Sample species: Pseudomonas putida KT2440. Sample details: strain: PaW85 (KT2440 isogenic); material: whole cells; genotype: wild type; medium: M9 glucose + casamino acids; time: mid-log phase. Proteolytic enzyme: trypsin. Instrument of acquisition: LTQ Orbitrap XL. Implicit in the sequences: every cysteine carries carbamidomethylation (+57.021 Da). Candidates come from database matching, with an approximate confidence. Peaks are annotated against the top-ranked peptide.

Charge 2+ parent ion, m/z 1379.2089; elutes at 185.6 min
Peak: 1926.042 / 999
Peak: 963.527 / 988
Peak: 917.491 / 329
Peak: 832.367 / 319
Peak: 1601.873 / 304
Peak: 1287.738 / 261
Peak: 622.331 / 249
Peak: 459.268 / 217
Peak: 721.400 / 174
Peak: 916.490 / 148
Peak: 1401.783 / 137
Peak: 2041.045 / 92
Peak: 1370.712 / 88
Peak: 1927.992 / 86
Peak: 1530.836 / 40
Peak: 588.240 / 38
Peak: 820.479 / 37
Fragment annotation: y18 = 1926.042, y18²⁺ = 963.527, b7 = 832.367, y15 = 1601.873, y12 = 1287.738, y6 = 622.331, y5 = 459.268, y7 = 721.400, y13 = 1401.783, y19 = 2041.045, parent-NH3²⁺ = 1370.712, y14 = 1530.836, y8 = 820.479
ID: MLMNNLDPQVAENPKELVVYGGIGR
Assignment confidence: very likely, 90%
Mass error: +1.6 ppm
Intensity explained: 87%